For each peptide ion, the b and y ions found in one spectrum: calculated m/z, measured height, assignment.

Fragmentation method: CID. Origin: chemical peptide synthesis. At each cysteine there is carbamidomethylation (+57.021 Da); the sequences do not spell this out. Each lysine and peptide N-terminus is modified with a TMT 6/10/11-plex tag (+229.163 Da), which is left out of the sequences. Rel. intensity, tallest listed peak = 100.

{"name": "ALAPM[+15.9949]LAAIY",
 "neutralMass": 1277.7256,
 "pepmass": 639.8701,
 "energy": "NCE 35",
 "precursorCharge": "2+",
 "mz": [295.17,913.54,984.57],
 "h": [33,33,100],
 "annotation": ["y2","b7","b8"]}

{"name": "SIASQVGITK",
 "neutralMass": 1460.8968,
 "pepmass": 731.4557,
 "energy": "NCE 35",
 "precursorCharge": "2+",
 "mz": [317.20,376.28,430.29,477.32,501.32,588.36,590.41,647.43,716.41,746.50,815.48,872.50,874.56,961.59,985.59,1032.63,1086.64,1145.71],
 "h": [21,27,28,51,33,19,15,100,59,44,59,30,16,50,38,52,19,19],
 "annotation": ["b1","y1","b2","y2","b3","b4","y3","y4","b5","y5","b6","b7","y6","y7","b8","y8","b9","y9"]}

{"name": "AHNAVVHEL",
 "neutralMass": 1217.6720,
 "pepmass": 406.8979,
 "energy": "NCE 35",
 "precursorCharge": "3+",
 "mz": [132.10,249.14,261.14,276.66,298.67,301.21,312.18,361.71,391.21,398.20,411.25,438.27,479.77,497.27,544.30,552.31,596.34,623.35,667.38,722.41,781.42,821.48],
 "h": [1,1,3,3,18,7,100,29,2,2,13,43,80,33,9,2,41,2,13,4,4,15],
 "annotation": ["y1","y4++","y2","b3++","y5++","b1","b4++","b5++","y7++","y3","b6++","b2","b7++","y4","b8++","b3","y5","b4","y6","b5","y7","b6"]}

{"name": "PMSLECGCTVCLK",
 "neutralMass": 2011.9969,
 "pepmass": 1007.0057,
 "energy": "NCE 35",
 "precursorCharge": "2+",
 "mz": [376.28,458.26,489.36,545.30,649.39,658.38,748.46,778.38,787.42,843.90,849.51,947.45,1066.56,1164.50,1226.59,1265.55,1355.63,1364.62,1468.72,1524.65,1555.75,1637.74,1686.79],
 "h": [70,28,30,44,88,40,28,5,100,5,33,53,49,21,81,28,56,37,26,30,35,33,9],
 "annotation": ["y1","b2","y2","b3","y3","b4","y4","y11++","b5","y12++","y5","b6","y7","b8","y8","b9","y9","b10","y10","b11","y11","b12","y12"]}

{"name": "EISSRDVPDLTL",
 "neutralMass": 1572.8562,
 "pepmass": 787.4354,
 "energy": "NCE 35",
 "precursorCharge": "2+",
 "mz": [359.21,459.25,472.30,508.78,551.79,557.31,558.31,559.33,614.82,646.36,657.38,671.36,721.89,772.41,917.49,1015.54,1016.56,1102.57,1215.66,1228.64,1341.72],
 "h": [5,12,3,3,1,2,7,4,100,1,12,14,31,3,14,2,8,4,4,1,1],
 "annotation": ["b1","b6++","b2","b7++","y10++","b8++","y5","b3","b9++","b4","y6","b10++","b11++","y7","b6","y9","b7","y10","y11","b9","b10"]}

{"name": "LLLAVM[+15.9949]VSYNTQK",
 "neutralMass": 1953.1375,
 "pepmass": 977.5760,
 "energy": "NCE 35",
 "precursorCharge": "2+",
 "mz": [343.25,376.28,456.34,485.26,504.33,534.80,569.42,605.38,608.32,640.46,657.85,693.37,719.42,739.53,749.91,806.45,882.49,886.56,985.63,1068.59,1072.66,1215.62,1235.73,1314.69,1349.77,1385.73,1450.82,1498.81,1578.88,1611.90],
 "h": [31,37,50,2,17,2,73,20,2,100,2,2,30,96,4,7,45,49,17,52,20,41,4,30,5,42,4,19,14,10],
 "annotation": ["b1","y1","b2","y6++","y2","y7++","b3","y3","y8++","b4","y9++","y10++","y4","b5","y11++","y12++","y5","b6","b7","y7","b8","y8","b9","y9","b10","y10","b11","y11","b12","y12"]}

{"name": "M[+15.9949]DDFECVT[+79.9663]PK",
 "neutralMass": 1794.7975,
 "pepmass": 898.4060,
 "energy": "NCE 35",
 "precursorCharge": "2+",
 "mz": [376.28,377.21,473.33,492.23,607.26,654.34,710.31,753.41,754.33,883.37,1043.40,1142.47,1189.55,1304.58,1419.61],
 "h": [6,2,100,4,10,2,2,1,2,5,3,7,7,4,1],
 "annotation": ["y1","b1","y2","b2","b3","y3","y9++","y4","b4","b5","b6","b7","y7","y8","y9"]}

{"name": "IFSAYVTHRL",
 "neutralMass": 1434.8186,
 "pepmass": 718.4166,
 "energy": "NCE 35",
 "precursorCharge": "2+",
 "mz": [288.20,343.25,425.26,430.24,473.76,490.32,526.31,574.82,577.35,625.38,648.39,652.87,788.44,811.46,859.48,910.52,946.51,1011.57,1093.58,1148.63],
 "h": [4,31,8,2,4,38,15,10,15,12,21,100,19,31,21,31,35,23,79,6],
 "annotation": ["y2","b1","y3","y7++","y8++","b2","y4","b8++","b3","y5","b4","b9++","y6","b5","y7","b6","y8","b7","y9","b8"]}

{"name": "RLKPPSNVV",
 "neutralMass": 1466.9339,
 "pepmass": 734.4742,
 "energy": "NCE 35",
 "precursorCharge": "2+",
 "mz": [386.27,477.34,499.36,515.28,525.86,569.38,612.34,626.40,675.93,856.61,953.67,969.59,1082.68,1137.75,1251.79],
 "h": [9,3,5,3,2,11,75,100,64,58,2,8,11,2,3],
 "annotation": ["b1","b4++","b2","y5","b5++","b6++","y6","b7++","b8++","b3","b4","y7","y8","b6","b7"]}